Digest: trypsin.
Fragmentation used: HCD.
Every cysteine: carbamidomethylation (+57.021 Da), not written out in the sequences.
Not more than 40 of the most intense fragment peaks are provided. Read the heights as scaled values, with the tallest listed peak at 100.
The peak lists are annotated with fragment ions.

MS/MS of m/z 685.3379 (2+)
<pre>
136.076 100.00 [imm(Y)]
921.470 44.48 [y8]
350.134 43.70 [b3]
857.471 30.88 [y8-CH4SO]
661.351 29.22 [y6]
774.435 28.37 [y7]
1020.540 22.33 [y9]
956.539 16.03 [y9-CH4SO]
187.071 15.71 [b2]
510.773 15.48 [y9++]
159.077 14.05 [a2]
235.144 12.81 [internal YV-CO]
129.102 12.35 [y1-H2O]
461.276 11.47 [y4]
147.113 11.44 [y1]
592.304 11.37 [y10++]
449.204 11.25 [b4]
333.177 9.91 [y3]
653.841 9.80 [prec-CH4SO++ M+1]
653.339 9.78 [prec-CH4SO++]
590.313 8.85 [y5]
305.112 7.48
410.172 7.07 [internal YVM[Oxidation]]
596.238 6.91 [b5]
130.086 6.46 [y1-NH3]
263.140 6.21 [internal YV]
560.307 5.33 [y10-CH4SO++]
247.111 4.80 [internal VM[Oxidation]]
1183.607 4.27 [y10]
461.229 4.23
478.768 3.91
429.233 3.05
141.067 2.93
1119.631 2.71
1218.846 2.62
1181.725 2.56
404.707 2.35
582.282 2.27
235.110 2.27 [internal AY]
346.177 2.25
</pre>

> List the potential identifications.
DAYVM[Oxidation]IAEKGEK, 0.99

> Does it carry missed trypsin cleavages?
1 in total, after K9.

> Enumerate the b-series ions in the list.
b2, b3, b4 and b5.

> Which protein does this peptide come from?
Phosphatidylinositol 3,4,5-trisphosphate-dependent Rac exchanger 1 protein (PREX1, Q8TCU6), residues 404 to 415.

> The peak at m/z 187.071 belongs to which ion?
Identity of m/z 187.071: b2 - the first 2 residues (DA), charge 1+.